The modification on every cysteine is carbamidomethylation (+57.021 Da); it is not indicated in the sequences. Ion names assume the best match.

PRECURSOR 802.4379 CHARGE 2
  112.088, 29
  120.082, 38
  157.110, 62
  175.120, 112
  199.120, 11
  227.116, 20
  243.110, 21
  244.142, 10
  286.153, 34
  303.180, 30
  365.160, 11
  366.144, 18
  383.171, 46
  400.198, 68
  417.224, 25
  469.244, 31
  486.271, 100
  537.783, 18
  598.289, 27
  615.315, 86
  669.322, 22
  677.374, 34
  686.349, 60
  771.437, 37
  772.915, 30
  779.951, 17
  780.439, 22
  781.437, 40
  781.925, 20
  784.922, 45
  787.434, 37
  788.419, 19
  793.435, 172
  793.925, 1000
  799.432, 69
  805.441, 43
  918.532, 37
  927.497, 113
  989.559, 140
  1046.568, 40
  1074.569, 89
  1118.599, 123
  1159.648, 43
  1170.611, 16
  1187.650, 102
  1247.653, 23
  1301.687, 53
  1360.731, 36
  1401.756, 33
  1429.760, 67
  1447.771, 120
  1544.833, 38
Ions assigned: 175.120 [y1]; 303.180 [y2]; 417.224 [y3]; 677.374 [y5]; 805.441 [y6]; 918.532 [y7]; 989.559 [y8]; 1118.599 [y9]; 1247.653 [y10]; 1360.731 [y11]; 1447.771 [y12]; 244.142 [b2]; 486.271 [b4]; 615.315 [b5]; 686.349 [b6]; 799.432 [b7]; 927.497 [b8]; 1074.569 [b9]; 537.783 [b9²⁺]; 1187.650 [b10]; 1301.687 [b11]; 1429.760 [b12]; 157.110 [y1-H2O]; 286.153 [y2-NH3]; 400.198 [y3-NH3]; 788.419 [y6-NH3]; 227.116 [b2-NH3]; 469.244 [b4-NH3]; 598.289 [b5-NH3]; 669.322 [b6-NH3]; 781.437 [b7-H2O]; 1170.611 [b10-NH3]; 771.437 [a7]; 1046.568 [a9]; 1401.756 [a12]; 793.435 [parent-H2O²⁺]; 793.925 [parent-NH3²⁺]; 243.110 [internal NQ]; 112.088 [imm. R-NH3]; 120.082 [imm. F]
Top candidate: RSLEEAIQFINQR (confidence 0.99)
PTMs: none
Share of listed intensity explained: 90%
Bond coverage: 12 of 12
From protein: Aldehyde dehydrogenase, dimeric NADP-preferring (ALDH3A1, P30838)
Protein positions: 346-358
Neutral mass: 1602.861 Da

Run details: The sample originates from Homo sapiens. The method of fragmentation was HCD.